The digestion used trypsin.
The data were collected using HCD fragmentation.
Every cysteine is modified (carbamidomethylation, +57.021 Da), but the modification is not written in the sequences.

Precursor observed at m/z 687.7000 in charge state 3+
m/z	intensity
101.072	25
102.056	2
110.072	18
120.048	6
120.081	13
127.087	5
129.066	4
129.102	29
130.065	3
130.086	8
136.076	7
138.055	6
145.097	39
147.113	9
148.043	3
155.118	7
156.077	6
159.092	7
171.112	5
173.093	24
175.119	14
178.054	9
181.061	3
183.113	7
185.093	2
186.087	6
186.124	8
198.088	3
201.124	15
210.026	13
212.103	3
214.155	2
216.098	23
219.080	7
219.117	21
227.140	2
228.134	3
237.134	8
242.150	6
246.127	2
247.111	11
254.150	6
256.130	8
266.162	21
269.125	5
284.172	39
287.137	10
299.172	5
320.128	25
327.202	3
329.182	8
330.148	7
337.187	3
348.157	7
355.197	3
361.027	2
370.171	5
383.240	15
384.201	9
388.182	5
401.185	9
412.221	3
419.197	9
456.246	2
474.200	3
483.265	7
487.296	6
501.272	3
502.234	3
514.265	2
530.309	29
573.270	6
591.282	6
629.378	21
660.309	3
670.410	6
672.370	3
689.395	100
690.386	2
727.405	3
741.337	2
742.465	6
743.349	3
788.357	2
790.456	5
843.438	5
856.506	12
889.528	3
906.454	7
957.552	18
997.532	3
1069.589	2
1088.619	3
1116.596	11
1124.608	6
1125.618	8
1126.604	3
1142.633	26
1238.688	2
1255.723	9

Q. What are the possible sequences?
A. TAM[+15.9949]VTASQLGQTNLVFVHK
ID confidence: 0.99

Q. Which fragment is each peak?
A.
ion	m/z
imm. Q	101.07
imm. H	110.07
imm. F	120.08
y1-H2O	129.10
y1-NH3	130.09
a2	145.10
y1	147.11
b2	173.09
b3-CH4SO	256.13
y2-H2O	266.16
ASQ-H2O internal	269.13
y2	284.17
ASQ internal	287.14
QLG internal	299.17
b3	320.13
NLV internal	327.20
SQL internal	329.18
M[+15.9949]VT-H2O internal	330.15
M[+15.9949]VT internal	348.16
b4-CH4SO	355.20
y3	383.24
FVH internal	384.20
TASQ internal	388.18
b4-H2O	401.19
b4	419.20
b5-CH4SO	456.25
b5-H2O	502.23
y4	530.31
b6-H2O	573.27
b6	591.28
y5	629.38
b7-H2O	660.31
y6	742.47
b8-H2O	788.36
y7	856.51
y8	957.55
y10	1142.63
y11-NH3	1238.69
y11	1255.72